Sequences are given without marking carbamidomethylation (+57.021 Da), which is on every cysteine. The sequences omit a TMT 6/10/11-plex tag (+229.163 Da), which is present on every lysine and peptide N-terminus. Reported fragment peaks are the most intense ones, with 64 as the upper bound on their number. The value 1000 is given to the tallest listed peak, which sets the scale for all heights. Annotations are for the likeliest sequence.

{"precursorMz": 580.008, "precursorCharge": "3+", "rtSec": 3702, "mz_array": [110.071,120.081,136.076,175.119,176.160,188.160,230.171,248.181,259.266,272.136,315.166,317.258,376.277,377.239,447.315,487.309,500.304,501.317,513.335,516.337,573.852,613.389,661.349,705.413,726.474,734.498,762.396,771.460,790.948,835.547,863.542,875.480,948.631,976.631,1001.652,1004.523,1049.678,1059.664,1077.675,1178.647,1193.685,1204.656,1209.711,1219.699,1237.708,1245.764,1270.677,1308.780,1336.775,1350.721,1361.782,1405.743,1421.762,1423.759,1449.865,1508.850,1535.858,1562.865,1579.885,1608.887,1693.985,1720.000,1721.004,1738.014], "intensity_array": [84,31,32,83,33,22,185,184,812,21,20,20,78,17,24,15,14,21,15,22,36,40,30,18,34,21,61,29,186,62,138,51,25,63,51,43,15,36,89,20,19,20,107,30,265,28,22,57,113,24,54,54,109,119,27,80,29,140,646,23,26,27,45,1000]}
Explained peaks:
175.119: y1 +R
501.317: y4 +VIN
661.349: y5 +C
762.396: y6 +T
875.480: y7 +I
1004.523: y8 +E
1361.782: y9 +K
377.239: b1 +F
734.498: b2 +K
863.542: b3 +E
976.631: b4 +I
1077.675: b5 +T
1237.708: b6 +C
1336.775: b7 +V
1449.865: b8 +I
272.136: y2-NH3
1059.664: b5-H2O
1219.699: b6-H2O
835.547: a3
948.631: a4
1049.678: a5
1209.711: a6
1308.780: a7
1738.014: precursor
120.081: F immonium
230.171: intact tag
Best match: FKEITCVINR, 0.99
Modifications: only the fixed ones
Calculated monoisotopic mass: 1737.0013 Da
Explained intensity: 45%
Protein match: UPF0750 membrane protein YdeO (ydeO, P96672)
Location: 243-252
Taxon: Bacillus subtilis
Order taken from the database: none

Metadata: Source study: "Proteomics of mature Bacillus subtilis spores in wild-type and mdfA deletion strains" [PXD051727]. The sample under study is from Bacillus subtilis PY79. Experimental condition: strain: PY79; material: mature spores; extract: high pH reversed-phase peptide fraction; fraction: 7. Digest: trypsin. Mass spectrometer: Orbitrap Fusion.